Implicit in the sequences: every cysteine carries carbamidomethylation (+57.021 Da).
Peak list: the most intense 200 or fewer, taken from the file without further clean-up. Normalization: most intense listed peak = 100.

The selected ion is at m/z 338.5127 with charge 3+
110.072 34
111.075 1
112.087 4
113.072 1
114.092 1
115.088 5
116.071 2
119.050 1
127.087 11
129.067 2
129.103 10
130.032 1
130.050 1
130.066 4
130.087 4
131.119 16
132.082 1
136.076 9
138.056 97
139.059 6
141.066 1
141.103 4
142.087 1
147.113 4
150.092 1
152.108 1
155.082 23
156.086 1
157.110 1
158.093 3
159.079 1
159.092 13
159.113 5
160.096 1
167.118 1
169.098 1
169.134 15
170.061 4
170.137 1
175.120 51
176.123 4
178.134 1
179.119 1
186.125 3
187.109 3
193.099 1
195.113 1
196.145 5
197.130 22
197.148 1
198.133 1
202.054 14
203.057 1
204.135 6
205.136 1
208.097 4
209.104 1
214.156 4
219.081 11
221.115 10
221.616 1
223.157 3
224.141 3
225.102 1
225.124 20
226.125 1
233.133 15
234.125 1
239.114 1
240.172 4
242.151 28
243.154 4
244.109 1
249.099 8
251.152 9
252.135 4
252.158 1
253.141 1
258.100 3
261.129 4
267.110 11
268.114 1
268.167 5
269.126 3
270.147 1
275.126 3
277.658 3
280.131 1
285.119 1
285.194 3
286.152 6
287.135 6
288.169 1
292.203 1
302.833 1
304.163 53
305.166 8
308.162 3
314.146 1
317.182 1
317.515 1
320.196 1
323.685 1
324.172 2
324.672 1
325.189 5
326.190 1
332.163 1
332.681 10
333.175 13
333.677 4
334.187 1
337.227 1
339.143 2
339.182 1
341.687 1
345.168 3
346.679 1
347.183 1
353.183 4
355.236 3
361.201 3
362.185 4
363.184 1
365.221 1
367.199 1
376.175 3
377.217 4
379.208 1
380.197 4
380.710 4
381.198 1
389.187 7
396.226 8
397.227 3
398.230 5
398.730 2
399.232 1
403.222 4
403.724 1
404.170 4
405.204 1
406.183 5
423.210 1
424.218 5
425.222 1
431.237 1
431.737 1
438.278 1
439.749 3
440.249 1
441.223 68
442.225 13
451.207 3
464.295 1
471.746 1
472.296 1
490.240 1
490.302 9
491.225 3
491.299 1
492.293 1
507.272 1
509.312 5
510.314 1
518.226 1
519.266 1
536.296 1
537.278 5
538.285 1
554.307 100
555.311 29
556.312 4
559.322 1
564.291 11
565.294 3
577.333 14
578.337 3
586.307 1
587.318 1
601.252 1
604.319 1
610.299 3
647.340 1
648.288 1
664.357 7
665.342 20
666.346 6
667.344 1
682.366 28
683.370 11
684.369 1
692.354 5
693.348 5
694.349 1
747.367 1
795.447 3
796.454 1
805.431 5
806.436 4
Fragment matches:
| m/z | ion |
|---|---|
| 110.072 | imm H |
| 111.075 | imm H iso1 |
| 112.087 | imm R-NH3 |
| 155.082 | b2-CH4SO |
| 156.086 | b2-CH4SO iso1 |
| 157.110 | y1-H2O |
| 158.093 | y1-NH3 |
| 175.120 | y1 |
| 176.123 | y1 iso1 |
| 214.156 | LQ-CO internal |
| 219.081 | b2 |
| 221.115 | y3++ |
| 221.616 | y3++ iso1 |
| 223.157 | LH-CO internal |
| 233.133 | M(ox)L-CO internal |
| 239.114 | HE-CO internal |
| 242.151 | LQ internal |
| 243.154 | LQ internal iso1 |
| 249.099 | HE-H2O internal |
| 251.152 | LH internal |
| 252.158 | LH internal iso1 |
| 261.129 | M(ox)L internal |
| 267.110 | HE internal |
| 268.114 | HE internal iso1 |
| 268.167 | b3-CH4SO |
| 277.658 | y4++ |
| 286.152 | y2-H2O |
| 287.135 | y2-NH3 |
| 304.163 | y2 |
| 305.166 | y2 iso1 |
| 317.182 | prec-CH4SO+++ |
| 317.515 | prec-CH4SO+++ iso1 |
| 332.163 | b3 |
| 332.681 | y5-H2O++ |
| 333.175 | y5-NH3++ |
| 333.677 | y5-NH3++ iso1 |
| 341.687 | y5++ |
| 346.679 | b6-H2O++ |
| 355.236 | LQL internal |
| 362.185 | LHE-H2O internal |
| 379.208 | QLH internal |
| 380.197 | LHE internal |
| 381.198 | LHE internal iso1 |
| 389.187 | M(ox)LQ internal |
| 396.226 | b4-CH4SO |
| 397.227 | b4-CH4SO iso1 |
| 398.230 | y6++ |
| 398.730 | y6++ iso1 |
| 399.232 | y6++ iso2 |
| 423.210 | y3-H2O |
| 439.749 | y7-CH4SO++ |
| 440.249 | y7-CH4SO++ iso1 |
| 441.223 | y3 |
| 442.225 | y3 iso1 |
| 471.746 | y7++ |
| 492.293 | LQLH internal |
| 509.312 | b5-CH4SO |
| 510.314 | b5-CH4SO iso1 |
| 536.296 | y4-H2O |
| 537.278 | y4-NH3 |
| 538.285 | y4-NH3 iso1 |
| 554.307 | y4 |
| 555.311 | y4 iso1 |
| 556.312 | y4 iso2 |
| 664.357 | y5-H2O |
| 665.342 | y5-NH3 |
| 666.346 | y5-NH3 iso1 |
| 667.344 | y5-NH3 iso2 |
| 682.366 | y5 |
| 683.370 | y5 iso1 |
| 684.369 | y5 iso2 |
| 692.354 | b6-H2O |
| 693.348 | b6-NH3 |
| 694.349 | b6-NH3 iso1 |
| 795.447 | y6 |
| 796.454 | y6 iso1 |
Assignment: AM(ox)LQLHER [secure]
Modifications: oxidation on M2 | Chemical formula: C42H72N14O13S | Calculated monoisotopic mass: 1012.5124 Da | Cleavages seen: 7 of 7 | Source protein: Integrator complex subunit 4 (INTS4, Q96HW7) | Residues: 218-225 | Measured neutral mass: 1012.516 Da

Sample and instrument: Taxonomy: Homo sapiens. enzyme=trypsin. MS2 fragmentation method: HCD.